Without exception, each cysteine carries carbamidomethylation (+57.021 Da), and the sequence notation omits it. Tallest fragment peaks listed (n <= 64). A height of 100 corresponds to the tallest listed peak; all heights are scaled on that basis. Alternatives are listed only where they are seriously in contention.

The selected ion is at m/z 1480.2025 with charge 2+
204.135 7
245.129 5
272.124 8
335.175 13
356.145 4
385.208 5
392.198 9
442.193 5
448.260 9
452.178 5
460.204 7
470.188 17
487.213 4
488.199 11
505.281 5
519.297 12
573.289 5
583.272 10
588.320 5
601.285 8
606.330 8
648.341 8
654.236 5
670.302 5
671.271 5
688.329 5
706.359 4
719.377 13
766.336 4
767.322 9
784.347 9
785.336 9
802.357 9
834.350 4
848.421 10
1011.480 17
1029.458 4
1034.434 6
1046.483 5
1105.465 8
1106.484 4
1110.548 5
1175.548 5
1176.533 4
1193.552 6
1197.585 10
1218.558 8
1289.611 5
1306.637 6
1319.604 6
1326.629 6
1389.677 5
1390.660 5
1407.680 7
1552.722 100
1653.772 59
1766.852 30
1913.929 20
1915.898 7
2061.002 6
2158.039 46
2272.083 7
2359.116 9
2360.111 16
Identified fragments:
m/z 204.135: y2
m/z 335.175: y3
m/z 448.260: y4
m/z 519.297: y5
m/z 648.341: y6
m/z 719.377: y7
m/z 848.421: y8
m/z 1011.480: y9
m/z 1110.548: y10
m/z 1197.585: y11
m/z 1326.629: y12
m/z 1552.722: y14
m/z 1653.772: y15
m/z 1766.852: y16
m/z 1913.929: y17
m/z 2061.002: y18
m/z 2158.039: y19
m/z 2272.083: y20
m/z 2359.116: y21
m/z 488.199: b5
m/z 601.285: b6
m/z 802.357: b8
m/z 1046.483: b10
m/z 1193.552: b11
m/z 1306.637: b12
m/z 1407.680: b13
m/z 470.188: b5-H2O
m/z 583.272: b6-H2O
m/z 670.302: b7-H2O
m/z 784.347: b8-H2O
m/z 785.336: b8-NH3
m/z 1029.458: b10-NH3
m/z 1175.548: b11-H2O
m/z 1176.533: b11-NH3
m/z 1289.611: b12-NH3
m/z 1389.677: b13-H2O
m/z 1390.660: b13-NH3
m/z 460.204: a5
m/z 573.289: a6
m/z 245.129: internal PF
m/z 272.124: internal N(+0.98)GV
m/z 356.145: internal PEE
m/z 385.208: internal N(+0.98)GVI
m/z 392.198: internal PFF
m/z 505.281: internal PFFL
m/z 606.330: internal PFFLT
m/z 2360.111: y21 13C
Assignment: SEN(+0.98)GVISNPFFLTPEESVYEAEALMGK
P(correct): 90%
Modifications: deamidation on N3; Formula: C132H199N29O46S; Calculated monoisotopic mass: 2958.3845 Da; Cleavages seen: 20 of 26; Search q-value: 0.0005; Protein: Inosine-5'-monophosphate dehydrogenase (guaB, P65169); Taxon: Staphylococcus aureus; Observed mass: 2958.390 Da; Residues the ladder does not order: S1-V5, P14-E15, G26-K27

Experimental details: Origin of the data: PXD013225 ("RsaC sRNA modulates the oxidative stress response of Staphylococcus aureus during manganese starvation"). Organism: Staphylococcus aureus. The enzyme used for digestion was trypsin.